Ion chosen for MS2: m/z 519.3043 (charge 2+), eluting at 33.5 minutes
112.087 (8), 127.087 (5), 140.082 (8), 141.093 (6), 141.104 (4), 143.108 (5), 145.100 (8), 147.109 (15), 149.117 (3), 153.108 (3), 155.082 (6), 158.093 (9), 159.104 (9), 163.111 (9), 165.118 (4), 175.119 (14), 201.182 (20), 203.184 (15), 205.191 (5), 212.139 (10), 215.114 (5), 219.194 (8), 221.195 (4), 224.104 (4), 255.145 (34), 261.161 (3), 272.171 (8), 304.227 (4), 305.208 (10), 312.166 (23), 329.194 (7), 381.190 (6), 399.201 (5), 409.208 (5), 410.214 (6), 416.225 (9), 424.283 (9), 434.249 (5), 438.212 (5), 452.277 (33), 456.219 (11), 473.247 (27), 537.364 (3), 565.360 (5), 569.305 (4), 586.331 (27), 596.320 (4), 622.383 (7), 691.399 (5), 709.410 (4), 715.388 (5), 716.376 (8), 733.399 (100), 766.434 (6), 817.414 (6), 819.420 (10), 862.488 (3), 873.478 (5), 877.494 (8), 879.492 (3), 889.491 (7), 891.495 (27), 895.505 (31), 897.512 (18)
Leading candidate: [+304.2054]-FLGSGPR, high, 99%
Modified residues: an iTRAQ 8-plex tag on the N-terminus
Molecular formula: C40[13C]7H76N13[15N]O12
Explained intensity: 37%
Backbone bonds with an ion: 6 of 6
Interpreted peaks: 112.087 is imm. R-NH3 | 158.093 is y1-NH3 | 175.119 is y1 | 255.145 is y2-NH3 | 272.171 is y2 | 312.166 is y3-NH3 | 329.194 is y3 | 399.201 is y4-NH3 | 416.225 is y4 | 424.283 is a1 | 452.277 is b1 | 456.219 is y5-NH3 | 473.247 is y5 | 537.364 is a2 | 565.360 is b2 | 569.305 is y6-NH3 | 586.331 is y6 | 622.383 is b3 | 691.399 is b4-H2O | 709.410 is b4 | 766.434 is b5

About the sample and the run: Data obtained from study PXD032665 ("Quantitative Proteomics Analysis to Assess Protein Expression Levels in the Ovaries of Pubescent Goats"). The sample derives from Capra hircus. Sample conditions: strain: Anhui white goat; material: ovary; itraq mix: prepubertal and pubertal ovaries. Cleavage enzyme: trypsin. Spectra were acquired on Q Exactive HF.